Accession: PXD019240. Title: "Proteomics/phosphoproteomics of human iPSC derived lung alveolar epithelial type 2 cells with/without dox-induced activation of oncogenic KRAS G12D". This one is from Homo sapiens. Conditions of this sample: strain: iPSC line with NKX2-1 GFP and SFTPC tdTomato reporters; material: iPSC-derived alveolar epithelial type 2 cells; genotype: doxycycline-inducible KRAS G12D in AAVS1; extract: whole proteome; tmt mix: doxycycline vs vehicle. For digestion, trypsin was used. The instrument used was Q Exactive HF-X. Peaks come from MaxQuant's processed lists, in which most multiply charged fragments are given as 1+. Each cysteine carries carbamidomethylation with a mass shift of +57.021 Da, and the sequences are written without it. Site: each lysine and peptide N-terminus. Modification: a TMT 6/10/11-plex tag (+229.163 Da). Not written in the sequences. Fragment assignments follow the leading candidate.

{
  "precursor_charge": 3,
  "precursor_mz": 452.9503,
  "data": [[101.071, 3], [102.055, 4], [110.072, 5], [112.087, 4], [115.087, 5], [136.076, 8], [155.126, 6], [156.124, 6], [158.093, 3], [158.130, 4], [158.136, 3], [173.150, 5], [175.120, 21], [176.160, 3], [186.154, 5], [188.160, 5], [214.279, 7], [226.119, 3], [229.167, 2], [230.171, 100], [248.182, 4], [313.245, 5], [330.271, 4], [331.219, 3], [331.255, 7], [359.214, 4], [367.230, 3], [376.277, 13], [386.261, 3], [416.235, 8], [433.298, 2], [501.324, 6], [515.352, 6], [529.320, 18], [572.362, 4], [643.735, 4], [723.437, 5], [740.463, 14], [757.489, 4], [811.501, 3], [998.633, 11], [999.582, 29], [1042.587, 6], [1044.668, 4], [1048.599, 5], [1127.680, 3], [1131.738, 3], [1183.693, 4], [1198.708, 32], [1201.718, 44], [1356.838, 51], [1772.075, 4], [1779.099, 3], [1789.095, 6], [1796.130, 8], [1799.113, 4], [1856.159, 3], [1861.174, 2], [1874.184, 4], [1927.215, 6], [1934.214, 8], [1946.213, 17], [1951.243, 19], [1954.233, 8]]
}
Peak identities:
- 376.277: y_1
- 757.489: y_4
- 998.633: y_7
- 359.214: b_1
- 416.235: b_2
- 529.320: b_3
- 515.352: y_2-NH3
- 740.463: y_4-NH3
- 811.501: y_5-NH3
- 331.219: a_1
- 501.324: a_3
- 1356.838: precursor
- 101.071: immonium Q
- 102.055: immonium E
- 112.087: immonium R-NH3
- 230.171: tag ion
Best candidate: EGLAPQRK
Certainty: fairly confident, 90%
Mods: only the fixed ones
Calculated mass: 1355.8291 Da
Error: -0.0 ppm
Share of listed intensity explained: 41%
Protein match: Bromodomain adjacent to zinc finger domain protein 2A (BAZ2A, Q9UIF9)